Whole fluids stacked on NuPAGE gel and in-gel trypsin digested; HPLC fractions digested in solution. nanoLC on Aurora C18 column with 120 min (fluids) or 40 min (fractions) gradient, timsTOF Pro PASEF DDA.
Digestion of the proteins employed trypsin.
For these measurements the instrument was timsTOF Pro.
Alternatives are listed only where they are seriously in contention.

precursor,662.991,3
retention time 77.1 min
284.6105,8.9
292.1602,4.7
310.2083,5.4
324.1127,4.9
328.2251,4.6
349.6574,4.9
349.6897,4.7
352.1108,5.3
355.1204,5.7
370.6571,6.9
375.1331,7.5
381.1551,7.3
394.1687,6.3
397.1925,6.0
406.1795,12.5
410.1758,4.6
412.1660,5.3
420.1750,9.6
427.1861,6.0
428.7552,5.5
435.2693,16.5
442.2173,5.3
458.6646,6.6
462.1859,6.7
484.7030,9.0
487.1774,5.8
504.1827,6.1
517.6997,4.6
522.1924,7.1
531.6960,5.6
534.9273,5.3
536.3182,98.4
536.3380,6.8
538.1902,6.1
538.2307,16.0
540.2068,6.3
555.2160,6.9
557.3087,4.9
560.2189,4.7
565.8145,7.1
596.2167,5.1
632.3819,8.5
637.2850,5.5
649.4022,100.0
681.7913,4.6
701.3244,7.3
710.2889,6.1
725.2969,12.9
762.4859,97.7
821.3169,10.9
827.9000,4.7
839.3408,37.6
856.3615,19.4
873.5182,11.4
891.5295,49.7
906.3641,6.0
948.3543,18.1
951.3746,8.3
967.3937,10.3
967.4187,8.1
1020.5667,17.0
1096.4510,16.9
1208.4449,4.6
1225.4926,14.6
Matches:
#1 NGEHTWNQEELLTFLR, 99%
Molecular formula: C88H131N25O28 | Calculated monoisotopic mass: 1985.9595 Da | Bonds covered: 8 of 15 | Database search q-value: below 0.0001
Annotated peaks: internal LLT (328.23) | b(7)++ (420.18) | y(3) (435.27) | b(5)-NH3 (522.19) | y(4) (536.32) | b(9)-NH3++ (540.21) | y(9)-H2O++ (565.81) | y(5)-NH3 (632.38) | y(5) (649.40) | b(6) (725.30) | y(6) (762.49) | b(7) (839.34) | y(7)-H2O (873.52) | y(7) (891.53) | b(8) (967.39) | y(8) (1020.57) | b(9) (1096.45) | b(10)-NH3 (1208.44) | b(10) (1225.49)